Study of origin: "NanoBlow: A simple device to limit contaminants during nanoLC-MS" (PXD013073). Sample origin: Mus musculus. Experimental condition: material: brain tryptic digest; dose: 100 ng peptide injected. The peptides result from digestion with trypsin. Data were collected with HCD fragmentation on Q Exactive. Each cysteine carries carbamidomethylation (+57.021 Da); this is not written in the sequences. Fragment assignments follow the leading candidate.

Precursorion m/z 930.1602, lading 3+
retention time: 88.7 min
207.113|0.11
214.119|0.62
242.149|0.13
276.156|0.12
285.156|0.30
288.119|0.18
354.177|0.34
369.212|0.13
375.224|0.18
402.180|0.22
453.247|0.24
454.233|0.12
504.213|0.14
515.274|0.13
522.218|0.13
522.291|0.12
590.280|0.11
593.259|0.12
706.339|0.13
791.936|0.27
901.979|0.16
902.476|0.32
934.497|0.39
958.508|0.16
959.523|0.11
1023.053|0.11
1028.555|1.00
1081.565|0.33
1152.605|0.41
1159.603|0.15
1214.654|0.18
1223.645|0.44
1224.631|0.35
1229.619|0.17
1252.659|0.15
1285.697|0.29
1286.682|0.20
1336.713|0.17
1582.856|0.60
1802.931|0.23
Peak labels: 1028.56 is y9 | 1214.65 is y11 | 1285.70 is y12 | 1582.86 is y15 | 791.94 is y15++ | 1802.93 is y17 | 901.98 is y17++ | 958.51 is y18++ | 1023.05 is y19++ | 1159.60 is y21++ | 1252.66 is y23++ | 214.12 is b2 | 285.16 is b3 | 354.18 is b4-H2O | 453.25 is b5-H2O | 454.23 is b5-NH3 | 369.21 is internal-PTVA | 902.48 is y17++ isotope
Peptide matches: {"NVASVCLQ[+0.9840]IGYPTVASVPHSIINGYK": "75%", "NVASVCLQIGYPTVASVPHSIINGYK picked at isotope +1": "10%"}
Taxon: Mus musculus